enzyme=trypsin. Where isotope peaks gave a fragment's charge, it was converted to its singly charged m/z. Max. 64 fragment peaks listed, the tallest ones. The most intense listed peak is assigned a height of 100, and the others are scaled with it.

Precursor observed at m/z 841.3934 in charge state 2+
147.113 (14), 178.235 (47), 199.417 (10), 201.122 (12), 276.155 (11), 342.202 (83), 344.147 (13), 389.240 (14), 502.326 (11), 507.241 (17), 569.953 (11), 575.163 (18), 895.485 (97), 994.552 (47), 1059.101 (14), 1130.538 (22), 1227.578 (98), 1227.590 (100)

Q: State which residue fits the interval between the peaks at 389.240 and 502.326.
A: The step is 113.086; leucine or isoleucine (L/I) has residue mass 113.084 and matches it.

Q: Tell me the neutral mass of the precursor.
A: 1680.772 Da, found by subtracting 1.00728 from the m/z and multiplying the difference by 2.

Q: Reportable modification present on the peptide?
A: No reportable modification.

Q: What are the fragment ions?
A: y1 +K 147.11 | y2 +E 276.16 | y3 +I 389.24 | y4 +L 502.33 | y7 +YTE 895.49 | y8 +V 994.55 | b5 575.16 | int. DDL 344.15

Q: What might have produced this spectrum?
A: NDDDDLVYTELIEK
Match probability: 99%
Close rivals: nothing close

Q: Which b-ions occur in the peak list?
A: b5.